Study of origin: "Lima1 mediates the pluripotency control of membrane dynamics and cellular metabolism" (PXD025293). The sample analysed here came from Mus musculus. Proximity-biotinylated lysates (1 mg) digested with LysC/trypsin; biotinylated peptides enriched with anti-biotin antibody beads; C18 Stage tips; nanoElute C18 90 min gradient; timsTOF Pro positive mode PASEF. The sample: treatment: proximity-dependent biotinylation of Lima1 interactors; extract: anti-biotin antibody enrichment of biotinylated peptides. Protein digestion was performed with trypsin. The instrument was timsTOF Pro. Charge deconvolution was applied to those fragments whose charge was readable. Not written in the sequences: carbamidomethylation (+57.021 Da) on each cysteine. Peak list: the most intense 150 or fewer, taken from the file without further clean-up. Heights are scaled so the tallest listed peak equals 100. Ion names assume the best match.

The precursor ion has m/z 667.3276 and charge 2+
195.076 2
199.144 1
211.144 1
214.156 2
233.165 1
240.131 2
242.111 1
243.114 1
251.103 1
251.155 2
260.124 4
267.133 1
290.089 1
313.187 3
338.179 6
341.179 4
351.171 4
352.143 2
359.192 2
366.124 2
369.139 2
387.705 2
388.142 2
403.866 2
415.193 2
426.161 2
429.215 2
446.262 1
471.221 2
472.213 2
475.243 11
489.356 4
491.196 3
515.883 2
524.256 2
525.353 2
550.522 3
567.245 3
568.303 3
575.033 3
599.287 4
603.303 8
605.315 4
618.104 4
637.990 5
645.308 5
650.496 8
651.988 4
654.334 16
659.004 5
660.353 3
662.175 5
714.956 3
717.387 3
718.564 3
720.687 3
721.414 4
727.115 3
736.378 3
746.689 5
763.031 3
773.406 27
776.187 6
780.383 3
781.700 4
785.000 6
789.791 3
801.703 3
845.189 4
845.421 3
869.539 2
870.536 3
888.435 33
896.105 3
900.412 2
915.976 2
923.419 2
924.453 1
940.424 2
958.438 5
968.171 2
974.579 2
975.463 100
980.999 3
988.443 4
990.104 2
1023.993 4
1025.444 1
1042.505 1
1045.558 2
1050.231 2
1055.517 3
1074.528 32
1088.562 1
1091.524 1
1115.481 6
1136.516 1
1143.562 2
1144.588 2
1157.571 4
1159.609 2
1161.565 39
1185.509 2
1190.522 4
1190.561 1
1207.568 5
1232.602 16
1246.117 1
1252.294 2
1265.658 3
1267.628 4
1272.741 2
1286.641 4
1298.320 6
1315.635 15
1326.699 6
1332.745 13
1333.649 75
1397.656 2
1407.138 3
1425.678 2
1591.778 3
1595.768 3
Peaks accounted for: 338.179 y2 | 475.243 y3 | 603.303 y4 | 773.406 y6 | 888.435 y7 | 975.463 y8 | 1074.528 y9 | 1161.565 y10 | 1232.602 y11 | 260.124 b3 | 359.192 b4 | 958.438 y8-NH3 | 1143.562 y10-H2O | 242.111 b3-H2O | 341.179 b4-H2O | 1333.649 precursor
Top candidate: TASVSDGLQHYR, 99%
Molecular formula: C56H88N18O20
Error: -1.2 ppm
Explained intensity: 53%
Bonds covered: 9 of 11
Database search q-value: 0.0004
Source protein: E3 ubiquitin/ISG15 ligase TRIM25 (Trim25, Q61510)
Precursor neutral mass: 1332.641 Da
Termini: one end was not made by the enzyme
Order not shown by the fragments: G7-L8, Y11-R12